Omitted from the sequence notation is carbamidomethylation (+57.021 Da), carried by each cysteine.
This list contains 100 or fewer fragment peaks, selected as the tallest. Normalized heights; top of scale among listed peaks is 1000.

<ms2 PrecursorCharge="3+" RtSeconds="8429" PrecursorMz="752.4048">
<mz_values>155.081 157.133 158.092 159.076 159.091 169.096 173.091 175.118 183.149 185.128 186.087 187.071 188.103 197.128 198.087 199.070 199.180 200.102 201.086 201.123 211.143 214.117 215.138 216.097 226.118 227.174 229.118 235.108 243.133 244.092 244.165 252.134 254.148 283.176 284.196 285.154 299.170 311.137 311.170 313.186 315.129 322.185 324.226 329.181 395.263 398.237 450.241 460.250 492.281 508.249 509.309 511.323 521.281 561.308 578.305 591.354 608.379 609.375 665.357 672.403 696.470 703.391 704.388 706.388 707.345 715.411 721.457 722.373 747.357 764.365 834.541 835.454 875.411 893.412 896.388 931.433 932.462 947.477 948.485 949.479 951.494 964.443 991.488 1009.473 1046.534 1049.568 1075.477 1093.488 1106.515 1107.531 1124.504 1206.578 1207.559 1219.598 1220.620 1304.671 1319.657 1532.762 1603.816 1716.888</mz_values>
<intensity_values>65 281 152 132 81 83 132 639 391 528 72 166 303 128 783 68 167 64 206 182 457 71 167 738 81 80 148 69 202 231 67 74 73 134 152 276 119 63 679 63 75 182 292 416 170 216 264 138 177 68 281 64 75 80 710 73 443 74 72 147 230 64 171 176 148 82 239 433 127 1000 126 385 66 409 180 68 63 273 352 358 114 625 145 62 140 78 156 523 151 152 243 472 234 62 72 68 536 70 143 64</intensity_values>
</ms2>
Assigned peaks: y1 175.118, y2 322.185, y3 450.241, y4 521.281, y5 578.305, y6 707.345, y7 764.365, y8 893.412, y9 964.443, y10 1093.488, y11 1206.578, y12 1319.657, y14 1532.762, y15 1603.816, y16 1716.888, b2 216.097, b3 329.181, y1-NH3 158.092, y10-H2O 1075.477, b2-H2O 198.087, b2-NH3 199.070, b3-H2O 311.170, a2 188.103, internal-LA-CO 157.133, internal-EG-CO 159.076, internal-EA-CO 173.091, internal-IP-CO 183.149, internal-LA 185.128, internal-AN 186.087, internal-EG 187.071, internal-TI-H2O 197.128, internal-IL-CO 199.180, internal-AQ 200.102, internal-EA 201.086, internal-IP 211.143, internal-NV 214.117, internal-TI 215.138, internal-IL 227.174, internal-IE 243.133, internal-GEG 244.092, internal-ANV 285.154, internal-LAN 299.170, internal-GEGA 315.129, internal-IPI 324.226, internal-PILA 395.263, internal-LANV 398.237, internal-PILAN 509.309, internal-PILANV 608.379
Shortlist:
1. NTIPILANVLIEAEGEGAQFR - high
Modified residues: none
Monoisotopic mass: 2254.1957 Da
Mass error: -1.4 ppm
Backbone bonds with an ion: 17 of 20
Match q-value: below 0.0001
Protein match: Beta sliding clamp (dnaN, Q5LWV3)
Residues: 25-45
Organism: Ruegeria pomeroyi
Precursor neutral mass: 2254.193 Da

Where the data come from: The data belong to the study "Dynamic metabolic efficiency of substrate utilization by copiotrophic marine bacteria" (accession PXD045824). The study's record names Alteromonas macleodii and Ruegeria pomeroyi DSS-3. Recorded for this sample: strain: DSS-3; material: cells; medium: glucose + acetate. Proteolysis was carried out with trypsin. Mass spectrometer: Orbitrap Fusion.